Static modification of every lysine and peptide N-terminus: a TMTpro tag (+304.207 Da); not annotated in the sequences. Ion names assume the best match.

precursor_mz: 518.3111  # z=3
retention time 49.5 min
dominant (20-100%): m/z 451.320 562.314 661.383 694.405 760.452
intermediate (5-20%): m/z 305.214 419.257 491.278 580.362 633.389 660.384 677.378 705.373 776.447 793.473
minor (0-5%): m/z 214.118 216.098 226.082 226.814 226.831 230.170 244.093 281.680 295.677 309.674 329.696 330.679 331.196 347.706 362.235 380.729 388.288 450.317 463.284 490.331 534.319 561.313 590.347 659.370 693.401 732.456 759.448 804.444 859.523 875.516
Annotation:
451.320  y1
580.362  y2
694.405  y3
347.706  y3²⁺
793.473  y4
362.235  b1
491.278  b2
562.314  b3
661.383  b4
760.452  b5
859.523  b6
281.680  y2-H2O²⁺
677.378  y3-NH3
776.447  y4-NH3
875.516  y5-NH3
463.284  a2
534.319  a3
633.389  a4
732.456  a5
214.118  int. VN
216.098  int. NE-CO
226.082  int. NE-H2O
244.093  int. NE
305.214  intact tag
Possible identities:
1) GEAVVVNEK: 99%
Chemical formula: C56[13C]14H119N13[15N]4O21 | Calculated mass: 1551.9118 Da | Precursor mass error: -0.2 ppm | Intensity explained: 86% | Bond coverage: 8 of 8 | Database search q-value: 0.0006 | Protein match: Flagellar motor switch protein FliN (fliN, Q6MI47) | Position in protein: 95-103 | Neutral mass: 1551.911 Da

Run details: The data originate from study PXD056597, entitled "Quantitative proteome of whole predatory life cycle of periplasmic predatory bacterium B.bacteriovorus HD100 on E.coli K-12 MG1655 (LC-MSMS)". Derived from Bdellovibrio bacteriovorus HD100. Sample details: strain: HD100 and K-12 MG1655; material: cell pellet; genotype: wild type; medium: Ca/HEPES buffer. The proteins had been digested by trypsin. Tandem mass spectra were obtained on Orbitrap Fusion Lumos.